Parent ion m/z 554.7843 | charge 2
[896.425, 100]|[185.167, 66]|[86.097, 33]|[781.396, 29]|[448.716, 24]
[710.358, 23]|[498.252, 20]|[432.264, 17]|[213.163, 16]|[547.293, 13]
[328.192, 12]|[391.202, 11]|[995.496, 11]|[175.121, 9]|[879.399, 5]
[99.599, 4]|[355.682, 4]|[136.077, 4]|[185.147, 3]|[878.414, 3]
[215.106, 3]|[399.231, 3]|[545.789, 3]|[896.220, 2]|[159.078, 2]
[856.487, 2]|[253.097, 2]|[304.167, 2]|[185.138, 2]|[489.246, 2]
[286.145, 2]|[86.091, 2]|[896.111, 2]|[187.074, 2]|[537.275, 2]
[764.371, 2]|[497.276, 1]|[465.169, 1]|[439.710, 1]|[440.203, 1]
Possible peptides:
#1 LVDAYDKER [almost certain]
Theoretical neutral mass: 1107.5560 Da
Share of listed intensity explained: 95%
Cleavages seen: 8 of 8
Neutral mass: 1107.554 Da
Peptide ends: one end was not made by the enzyme
Ion assignments:
immonium L/I 86.097
immonium Y 136.077
DA-CO internal 159.078
y1 175.121
a2 185.167
DA internal 187.074
b2 213.163
VD internal 215.106
VDA internal 286.145
y2 304.167
b3 328.192
y5++ 355.682
y6++ 391.202
b4 399.231
y3 432.264
y7-H2O++ 439.710
y7-NH3++ 440.203
y7++ 448.716
DAYD internal 465.169
y8-H2O++ 489.246
y8++ 498.252
p-H2O++ 545.789
y4 547.293
y5 710.358
y6-NH3 764.371
y6 781.396
y7-H2O 878.414
y7-NH3 879.399
y7 896.425
y8 995.496

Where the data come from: Taxonomy: Arabidopsis thaliana. The study asks how light and the E3 ligase COP1 control intron retention and nuclear detainment of intron-retained transcripts through the spliceosome during Arabidopsis seedling photomorphogenesis. For this proteomics part, tagged dominant cop1-6 suppressor proteins (DCS1–DCS6) were immunoprecipitated from overexpression lines, and co-purified proteins were identified to define the DCS interactomes and their links to the spliceosome. Sample details: genotype: DCS2 overexpression (YFP tag); treatment: immunoprecipitation bait DCS2 (YFP tag). The protease used was trypsin. Fragmentation by HCD; spectra measured on Orbitrap Fusion.